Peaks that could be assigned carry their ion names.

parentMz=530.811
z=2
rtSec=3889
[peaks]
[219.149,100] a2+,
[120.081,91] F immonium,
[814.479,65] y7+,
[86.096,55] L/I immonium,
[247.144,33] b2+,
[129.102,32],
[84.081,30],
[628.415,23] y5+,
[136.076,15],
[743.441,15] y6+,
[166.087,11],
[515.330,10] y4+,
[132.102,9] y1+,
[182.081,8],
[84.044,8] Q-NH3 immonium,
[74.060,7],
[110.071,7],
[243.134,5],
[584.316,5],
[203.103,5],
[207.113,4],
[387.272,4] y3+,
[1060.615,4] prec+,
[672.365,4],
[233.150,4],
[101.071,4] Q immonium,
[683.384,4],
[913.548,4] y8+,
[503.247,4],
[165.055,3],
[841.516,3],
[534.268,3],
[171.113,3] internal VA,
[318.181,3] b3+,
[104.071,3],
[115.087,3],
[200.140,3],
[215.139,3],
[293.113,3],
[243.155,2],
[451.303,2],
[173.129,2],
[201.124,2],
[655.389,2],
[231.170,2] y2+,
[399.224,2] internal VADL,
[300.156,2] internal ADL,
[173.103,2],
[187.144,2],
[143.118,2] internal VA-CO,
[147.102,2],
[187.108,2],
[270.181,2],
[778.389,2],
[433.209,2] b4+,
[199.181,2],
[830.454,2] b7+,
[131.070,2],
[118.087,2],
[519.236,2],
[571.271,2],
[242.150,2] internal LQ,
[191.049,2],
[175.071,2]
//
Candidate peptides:
1. FVADLQRVI (prob. 99%)
Bonds covered: 8 of 8 | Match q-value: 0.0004 | Precursor neutral mass: 1059.607 Da | Order not shown by the fragments: none

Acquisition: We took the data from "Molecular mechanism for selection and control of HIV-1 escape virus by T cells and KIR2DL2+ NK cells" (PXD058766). Species listed for the study: Homo sapiens and Human immunodeficiency virus 1. The samples were not digested with a protease. Run on Q Exactive HF.